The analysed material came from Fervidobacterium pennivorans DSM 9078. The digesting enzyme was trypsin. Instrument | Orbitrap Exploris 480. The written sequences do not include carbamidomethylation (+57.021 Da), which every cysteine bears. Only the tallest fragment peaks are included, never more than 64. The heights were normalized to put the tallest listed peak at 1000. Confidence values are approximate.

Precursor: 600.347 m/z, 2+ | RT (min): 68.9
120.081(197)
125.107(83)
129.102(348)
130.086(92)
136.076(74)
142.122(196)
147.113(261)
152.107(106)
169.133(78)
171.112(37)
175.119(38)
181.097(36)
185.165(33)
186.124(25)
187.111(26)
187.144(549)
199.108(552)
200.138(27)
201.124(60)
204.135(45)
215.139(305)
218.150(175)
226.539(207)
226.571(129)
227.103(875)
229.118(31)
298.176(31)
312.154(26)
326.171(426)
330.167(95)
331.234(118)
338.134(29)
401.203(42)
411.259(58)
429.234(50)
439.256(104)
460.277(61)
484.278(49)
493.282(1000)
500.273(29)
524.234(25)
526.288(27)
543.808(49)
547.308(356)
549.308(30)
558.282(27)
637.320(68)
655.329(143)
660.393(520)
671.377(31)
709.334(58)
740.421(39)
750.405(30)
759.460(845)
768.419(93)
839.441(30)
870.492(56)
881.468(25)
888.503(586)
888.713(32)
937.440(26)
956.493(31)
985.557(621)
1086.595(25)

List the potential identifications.
LTPEVISELAK
Est. probability: 99%

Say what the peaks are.
129.102 -> y1-H2O, 130.086 -> y1-NH3, 147.113 -> y1, 171.112 -> internal TP-CO, 181.097 -> internal TP-H2O, 187.144 -> a2, 199.108 -> internal TP, 200.138 -> y2-H2O, 201.124 -> y2-NH3, 215.139 -> b2, 218.150 -> y2, 227.103 -> internal PE, 229.118 -> internal EV, 312.154 -> internal ISE-H2O, 326.171 -> internal PEV, 330.167 -> internal ISE, 331.234 -> y3, 401.203 -> internal SELA, 429.234 -> internal EVIS, 439.256 -> internal PEVI, 460.277 -> y4, 484.278 -> y9-H2O++, 493.282 -> y9++, 526.288 -> internal PEVIS, 543.808 -> y10++, 547.308 -> y5, 655.329 -> internal PEVISE, 660.393 -> y6, 740.421 -> b7, 759.460 -> y7, 870.492 -> y8-H2O, 888.503 -> y8, 985.557 -> y9, 1086.595 -> y10

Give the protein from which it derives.
ATP synthase subunit c (atpE, H9UB90), residues 4 to 14.

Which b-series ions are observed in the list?
b2 and b7.

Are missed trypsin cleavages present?
There are none.

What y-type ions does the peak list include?
y1, y2, y3, y4, y5, y6, y7, y8, y9 and y10.